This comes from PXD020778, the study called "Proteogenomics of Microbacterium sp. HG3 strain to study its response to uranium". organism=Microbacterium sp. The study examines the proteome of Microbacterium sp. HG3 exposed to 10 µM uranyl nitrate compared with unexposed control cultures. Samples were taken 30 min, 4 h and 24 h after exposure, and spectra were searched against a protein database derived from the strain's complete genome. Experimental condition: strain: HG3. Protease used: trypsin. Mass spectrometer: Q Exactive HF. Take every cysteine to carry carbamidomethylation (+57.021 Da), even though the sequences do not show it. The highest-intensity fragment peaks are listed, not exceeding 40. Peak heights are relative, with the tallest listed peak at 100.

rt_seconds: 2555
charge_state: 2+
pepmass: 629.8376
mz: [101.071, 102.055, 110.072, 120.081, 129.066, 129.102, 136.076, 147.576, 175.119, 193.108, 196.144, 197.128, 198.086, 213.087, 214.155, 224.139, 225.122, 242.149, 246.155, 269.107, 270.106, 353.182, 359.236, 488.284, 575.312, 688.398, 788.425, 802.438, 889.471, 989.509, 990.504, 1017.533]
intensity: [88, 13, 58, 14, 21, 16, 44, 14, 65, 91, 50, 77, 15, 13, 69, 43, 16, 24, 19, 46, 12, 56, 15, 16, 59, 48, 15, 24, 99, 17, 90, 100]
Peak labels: [(175.119, "y(1) +R"), (246.155, "y(2) +A"), (359.236, "y(3) +L"), (488.284, "y(4) +E"), (575.312, "y(5) +S"), (688.398, "y(6) +L"), (802.438, "y(7) +N"), (889.471, "y(8) +S"), (1017.533, "y(9) +Q"), (242.149, "b(2) +QL"), (224.139, "b(2)-H2O"), (225.122, "b(2)-NH3"), (353.182, "b(3)-NH3"), (101.071, "a(1)"), (214.155, "a(2)"), (102.055, "immonium E")]
Best match: QLQSNLSELAR
Probability correct: 90%
Modified residues: none | Chemical formula: C52H91N17O19 | Monoisotopic mass: 1257.6677 Da | Explained intensity: 56% | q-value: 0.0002